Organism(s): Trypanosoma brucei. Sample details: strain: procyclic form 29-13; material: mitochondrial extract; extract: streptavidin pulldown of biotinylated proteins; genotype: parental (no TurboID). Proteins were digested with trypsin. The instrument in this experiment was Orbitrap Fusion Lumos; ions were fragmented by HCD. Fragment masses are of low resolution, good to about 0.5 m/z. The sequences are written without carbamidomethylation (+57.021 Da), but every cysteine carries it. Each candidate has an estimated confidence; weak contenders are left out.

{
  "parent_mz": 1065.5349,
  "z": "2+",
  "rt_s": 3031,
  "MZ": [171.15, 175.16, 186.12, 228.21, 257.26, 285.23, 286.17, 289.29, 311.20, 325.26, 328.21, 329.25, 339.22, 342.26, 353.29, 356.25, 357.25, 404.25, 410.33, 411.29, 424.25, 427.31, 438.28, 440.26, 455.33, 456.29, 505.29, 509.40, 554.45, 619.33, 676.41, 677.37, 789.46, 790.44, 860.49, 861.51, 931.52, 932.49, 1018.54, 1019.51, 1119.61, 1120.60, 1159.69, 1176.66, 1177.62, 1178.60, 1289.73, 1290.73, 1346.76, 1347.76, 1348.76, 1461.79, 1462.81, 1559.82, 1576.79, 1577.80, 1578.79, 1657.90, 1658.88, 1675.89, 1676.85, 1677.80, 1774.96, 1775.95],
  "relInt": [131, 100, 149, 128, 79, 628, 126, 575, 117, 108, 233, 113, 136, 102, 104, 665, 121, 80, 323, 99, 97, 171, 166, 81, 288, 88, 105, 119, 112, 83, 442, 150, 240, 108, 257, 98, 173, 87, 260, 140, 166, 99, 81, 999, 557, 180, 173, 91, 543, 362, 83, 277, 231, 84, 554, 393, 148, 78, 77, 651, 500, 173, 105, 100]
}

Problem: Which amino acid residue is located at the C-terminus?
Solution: R = arginine.

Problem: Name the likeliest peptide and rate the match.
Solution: GLNAVVDDGIGTSAALGNTDNR
Confidence in the match: 99%

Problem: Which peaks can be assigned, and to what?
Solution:
- b2, 171.15
- y1, 175.16
- a3, 257.26
- b3, 285.23
- y2, 289.29
- a4, 328.21
- b4-NH3, 339.22
- b4, 356.25
- b4 iso1, 357.25
- y3, 404.25
- a5, 427.31
- b5-NH3, 438.28
- b5, 455.33
- b5 iso1, 456.29
- y4, 505.29
- b6, 554.45
- y5, 619.33
- y6, 676.41
- y6 iso1, 677.37
- y7, 789.46
- y7 iso1, 790.44
- y8, 860.49
- y8 iso1, 861.51
- y9, 931.52
- y9 iso1, 932.49
- y10, 1018.54
- y10 iso1, 1019.51
- y11, 1119.61
- y11 iso1, 1120.60
- y12-NH3, 1159.69
- y12, 1176.66
- y12 iso1, 1177.62
- y13, 1289.73
- y13 iso1, 1290.73
- y14, 1346.76
- y14 iso1, 1347.76
- y15, 1461.79
- y15 iso1, 1462.81
- y16-NH3, 1559.82
- y16, 1576.79
- y16 iso1, 1577.80
- y17-H2O, 1657.90
- y17, 1675.89
- y17 iso1, 1676.85
- y18, 1774.96
- y18 iso1, 1775.95

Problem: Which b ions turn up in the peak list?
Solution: b2, b3, b4, b5 and b6.

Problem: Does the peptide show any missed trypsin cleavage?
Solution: The peptide contains none.

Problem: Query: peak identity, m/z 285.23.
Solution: Peak m/z 285.23 -> b3: the first 3 residues (GLN), charge 1+.